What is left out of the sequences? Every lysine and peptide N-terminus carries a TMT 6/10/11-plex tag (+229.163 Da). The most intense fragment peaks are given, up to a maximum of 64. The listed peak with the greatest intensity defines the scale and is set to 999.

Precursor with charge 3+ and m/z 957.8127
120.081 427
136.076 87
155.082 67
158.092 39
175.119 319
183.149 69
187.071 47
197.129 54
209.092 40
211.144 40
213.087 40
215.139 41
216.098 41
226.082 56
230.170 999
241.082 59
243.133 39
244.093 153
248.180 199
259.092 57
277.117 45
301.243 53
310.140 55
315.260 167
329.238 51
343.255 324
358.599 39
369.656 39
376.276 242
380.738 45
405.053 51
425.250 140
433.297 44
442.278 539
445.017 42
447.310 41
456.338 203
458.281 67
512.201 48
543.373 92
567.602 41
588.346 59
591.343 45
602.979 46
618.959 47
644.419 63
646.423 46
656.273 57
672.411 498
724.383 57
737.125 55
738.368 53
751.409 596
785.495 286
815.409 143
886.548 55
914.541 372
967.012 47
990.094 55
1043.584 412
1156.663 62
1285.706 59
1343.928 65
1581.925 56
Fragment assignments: 175.12 (y1), 442.28 (y4), 815.41 (y7), 343.26 (b1), 456.34 (b2), 543.37 (b3), 672.41 (b4), 785.50 (b5), 914.54 (b6), 1043.58 (b7), 1156.66 (b8), 1285.71 (b9), 158.09 (y1-NH3), 425.25 (y4-NH3), 751.41 (y7-CH4SO), 315.26 (a1), 644.42 (a4), 886.55 (a6), 155.08 (internal PG), 187.07 (internal EG), 197.13 (internal VP), 215.14 (internal EL-CO), 216.10 (internal EN-CO), 226.08 (internal EN-H2O), 241.08 (internal EE-H2O), 243.13 (internal EL), 244.09 (internal EN), 259.09 (internal EE), 230.17 (whole tag)
Possible identities:
1. LISELEELEGENEENVPM[Oxidation]EPGIR [99%]
Matched intensity: 71%; Backbone bonds with an ion: 12 of 22

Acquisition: Sample from Arabidopsis thaliana. Sample conditions: material: leaf thylakoid membrane; extract: phosphopeptides (Fe3+-NTA IMAC enrichment); fraction: 03. Protein cleavage by trypsin. The measurements were made on Q Exactive.